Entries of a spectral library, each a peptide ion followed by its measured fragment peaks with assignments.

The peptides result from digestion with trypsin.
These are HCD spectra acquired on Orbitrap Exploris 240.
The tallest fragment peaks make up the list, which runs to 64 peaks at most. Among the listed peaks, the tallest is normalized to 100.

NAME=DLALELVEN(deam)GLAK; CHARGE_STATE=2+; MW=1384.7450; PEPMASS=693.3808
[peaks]
101.071, 10
102.055, 22 (E immonium)
104.053, 7
110.072, 9
120.081, 100
129.102, 25 (y1-H2O)
130.086, 18 (y1-NH3)
136.076, 12
138.055, 8
143.118, 8
147.113, 39 (y1)
157.134, 12 (int(LA-CO))
159.092, 8
168.066, 5
175.119, 13
183.113, 22
185.129, 10 (int(LA))
185.165, 5
199.181, 43
201.124, 72 (a2)
204.087, 9
211.108, 9 (b2-H2O)
215.140, 5 (int(LE-CO))
218.150, 6 (y2)
227.176, 22
229.119, 65 (b2)
243.134, 10 (int(LE))
259.093, 8
294.181, 25
300.156, 59 (b3)
314.172, 6 (int(ALE))
340.151, 7
358.162, 5
375.135, 5
388.256, 16 (y4)
413.240, 10 (b4)
429.199, 5
441.250, 12
503.283, 25 (y5)
526.264, 7
542.282, 10 (b5)
548.334, 6
588.319, 11
614.315, 8 (y6-H2O)
632.324, 25 (y6)
673.331, 21
699.350, 7
717.361, 6
731.394, 35 (y7)
786.415, 13
797.272, 6
832.386, 7
844.478, 38 (y8)
914.477, 14
943.428, 6
955.505, 6 (y9-H2O)
960.443, 6
973.521, 39 (y9)
1012.486, 5
1029.501, 22
1086.609, 16 (y10)
1157.647, 11 (y11)
1160.541, 47
1238.498, 5
END
Confidence: 99%